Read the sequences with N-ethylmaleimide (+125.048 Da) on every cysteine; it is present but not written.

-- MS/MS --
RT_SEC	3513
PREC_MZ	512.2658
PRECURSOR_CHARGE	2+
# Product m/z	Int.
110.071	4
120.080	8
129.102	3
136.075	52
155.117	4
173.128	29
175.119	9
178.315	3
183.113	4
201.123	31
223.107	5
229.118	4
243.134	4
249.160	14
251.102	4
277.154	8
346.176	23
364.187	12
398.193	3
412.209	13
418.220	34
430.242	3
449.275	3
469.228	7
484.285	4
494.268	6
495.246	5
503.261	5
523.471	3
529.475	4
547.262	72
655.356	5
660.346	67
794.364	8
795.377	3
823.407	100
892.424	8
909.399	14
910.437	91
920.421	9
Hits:
* LSYLEGWR [99%]
Calculated monoisotopic mass: 1022.5185 Da | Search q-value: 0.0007 | Residues the ladder does not order: G6-W7
Marked peaks:
136.075,Imm-Y
173.128,a2
175.119,y1
183.113,b2-H2O
201.123,b2
223.107,int. SY-CO
243.134,int. LE
249.160,int. YL-CO
251.102,int. SY
277.154,int. YL
346.176,b3-H2O
364.187,b3
412.209,y6++
418.220,y3
503.261,parent-H2O++
547.262,y4
660.346,y5
823.407,y6
892.424,y7-H2O
910.437,y7

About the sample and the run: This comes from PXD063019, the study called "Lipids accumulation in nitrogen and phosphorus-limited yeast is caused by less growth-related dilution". Species in the dataset: Yarrowia lipolytica and Rhodotorula toruloides. Sample details: strain: IFO0880; material: cells; method: label-free data-dependent acquisition, Orbitrap Fusion Lumos. Digested with trypsin. Ion dissociation was performed by HCD.